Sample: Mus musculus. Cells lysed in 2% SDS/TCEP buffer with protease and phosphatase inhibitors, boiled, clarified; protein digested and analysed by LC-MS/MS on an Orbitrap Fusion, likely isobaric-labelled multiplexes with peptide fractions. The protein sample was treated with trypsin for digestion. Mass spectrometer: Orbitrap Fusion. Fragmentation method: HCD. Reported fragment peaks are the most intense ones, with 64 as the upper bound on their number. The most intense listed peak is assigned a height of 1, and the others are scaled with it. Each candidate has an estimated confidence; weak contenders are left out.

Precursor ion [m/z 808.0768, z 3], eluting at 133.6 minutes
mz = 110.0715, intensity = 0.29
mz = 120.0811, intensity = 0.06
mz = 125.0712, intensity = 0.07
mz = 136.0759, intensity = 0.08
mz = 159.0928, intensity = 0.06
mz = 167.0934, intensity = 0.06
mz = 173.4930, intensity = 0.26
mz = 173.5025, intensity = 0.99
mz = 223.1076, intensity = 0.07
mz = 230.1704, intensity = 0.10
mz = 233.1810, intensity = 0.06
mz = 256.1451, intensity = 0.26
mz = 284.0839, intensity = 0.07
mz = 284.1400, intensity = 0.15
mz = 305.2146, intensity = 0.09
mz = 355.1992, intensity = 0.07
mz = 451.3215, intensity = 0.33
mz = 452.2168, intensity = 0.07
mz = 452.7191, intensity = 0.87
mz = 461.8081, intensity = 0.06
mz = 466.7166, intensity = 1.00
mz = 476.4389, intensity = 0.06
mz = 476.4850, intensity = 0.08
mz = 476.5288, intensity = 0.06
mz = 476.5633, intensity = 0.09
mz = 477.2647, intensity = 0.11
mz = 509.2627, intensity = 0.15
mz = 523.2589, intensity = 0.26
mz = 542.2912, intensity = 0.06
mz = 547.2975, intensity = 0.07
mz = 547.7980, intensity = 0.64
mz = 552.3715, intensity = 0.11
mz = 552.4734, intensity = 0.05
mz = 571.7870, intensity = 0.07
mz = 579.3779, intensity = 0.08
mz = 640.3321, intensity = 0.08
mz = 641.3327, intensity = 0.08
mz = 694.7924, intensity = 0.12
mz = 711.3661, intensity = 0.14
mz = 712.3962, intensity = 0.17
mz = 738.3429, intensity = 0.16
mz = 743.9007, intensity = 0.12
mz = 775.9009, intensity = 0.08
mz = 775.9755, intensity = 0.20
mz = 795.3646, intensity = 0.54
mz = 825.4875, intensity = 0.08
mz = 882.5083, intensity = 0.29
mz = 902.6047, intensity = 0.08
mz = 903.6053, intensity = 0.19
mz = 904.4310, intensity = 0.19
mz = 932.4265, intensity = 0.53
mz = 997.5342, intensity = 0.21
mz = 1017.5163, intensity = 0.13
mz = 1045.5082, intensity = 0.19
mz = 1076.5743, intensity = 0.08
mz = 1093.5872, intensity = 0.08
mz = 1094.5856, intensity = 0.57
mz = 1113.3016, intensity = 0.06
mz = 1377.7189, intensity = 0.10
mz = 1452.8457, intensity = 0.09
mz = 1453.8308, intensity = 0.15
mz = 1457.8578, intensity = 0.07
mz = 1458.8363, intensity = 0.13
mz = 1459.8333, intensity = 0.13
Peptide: [+304.2071]-SGC[+57.0215]EGHLPWPN[+0.9840]GIC[+57.0215]TK[+304.2071]
Match confidence: 0.99
Calculated mass: 2421.2066 Da | Precursor error: +0.8 ppm | Bonds covered: 12 of 15 | Species: Mus musculus | Residues the ladder does not order: S1-E4
Identified fragments: 110.0715 [imm(H)] | 159.0928 [imm(W)] | 256.1451 [internal-PW-28] | 284.1400 [internal-PW] | 305.2146 [cleaved tag] | 451.3215 [y1] | 466.7166 [b6(2+)] | 523.2589 [b7(2+)] | 547.7980 [y7(2+)] | 552.3715 [y2] | 571.7870 [b8(2+)] | 712.3962 [y3] | 738.3429 [b4] | 795.3646 [b5] | 825.4875 [y4] | 882.5083 [y5] | 904.4310 [a6] | 932.4265 [b6] | 997.5342 [y6] | 1017.5163 [a7] | 1045.5082 [b7] | 1076.5743 [y7-18] | 1094.5856 [y7] | 1377.7189 [y9]